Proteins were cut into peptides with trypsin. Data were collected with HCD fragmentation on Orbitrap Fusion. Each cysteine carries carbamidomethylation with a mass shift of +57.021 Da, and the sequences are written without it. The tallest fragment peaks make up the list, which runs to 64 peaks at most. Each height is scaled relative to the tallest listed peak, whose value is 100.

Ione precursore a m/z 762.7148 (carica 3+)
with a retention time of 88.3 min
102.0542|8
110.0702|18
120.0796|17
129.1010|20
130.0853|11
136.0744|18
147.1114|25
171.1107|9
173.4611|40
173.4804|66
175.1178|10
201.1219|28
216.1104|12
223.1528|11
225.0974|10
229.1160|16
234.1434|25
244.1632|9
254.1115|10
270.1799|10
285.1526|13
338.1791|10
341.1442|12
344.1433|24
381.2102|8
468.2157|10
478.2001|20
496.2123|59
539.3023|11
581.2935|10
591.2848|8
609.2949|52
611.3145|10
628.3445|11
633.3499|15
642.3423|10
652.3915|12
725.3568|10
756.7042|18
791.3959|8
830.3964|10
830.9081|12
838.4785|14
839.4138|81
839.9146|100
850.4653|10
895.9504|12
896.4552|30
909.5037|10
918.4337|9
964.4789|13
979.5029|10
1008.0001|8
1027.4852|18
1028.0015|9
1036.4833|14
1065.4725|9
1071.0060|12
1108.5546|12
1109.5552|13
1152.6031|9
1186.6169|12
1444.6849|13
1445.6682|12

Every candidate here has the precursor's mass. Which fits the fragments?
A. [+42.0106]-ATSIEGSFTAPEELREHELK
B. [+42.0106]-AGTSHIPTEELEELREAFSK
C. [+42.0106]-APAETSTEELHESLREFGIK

B
b and y ions with a match: 1 for A, 14 for B and 1 for C.

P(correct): 0.99
Ions assigned: 102.0542 -> Imm-E, 110.0702 -> Imm-H, 120.0796 -> Imm-F, 129.1010 -> y1-H2O, 130.0853 -> y1-NH3, 147.1114 -> y1, 225.0974 -> internal-SH, 234.1434 -> y2, 254.1115 -> b3-H2O, 338.1791 -> internal-SHI, 341.1442 -> b4-H2O, 381.2102 -> y3, 468.2157 -> a5, 478.2001 -> b5-H2O, 496.2123 -> b5, 581.2935 -> y5, 591.2848 -> b6-H2O, 609.2949 -> b6, 611.3145 -> y10++, 756.7042 -> precursor-H2O+++, 830.9081 -> y14-NH3++, 839.4138 -> y14++, 839.9146 -> y14++ 13C, 850.4653 -> y7, 895.9504 -> y15++, 918.4337 -> b9-H2O, 964.4789 -> y16++, 979.5029 -> y8, 1008.0001 -> y17++, 1065.4725 -> b10, 1108.5546 -> y9, 1109.5552 -> y9 13C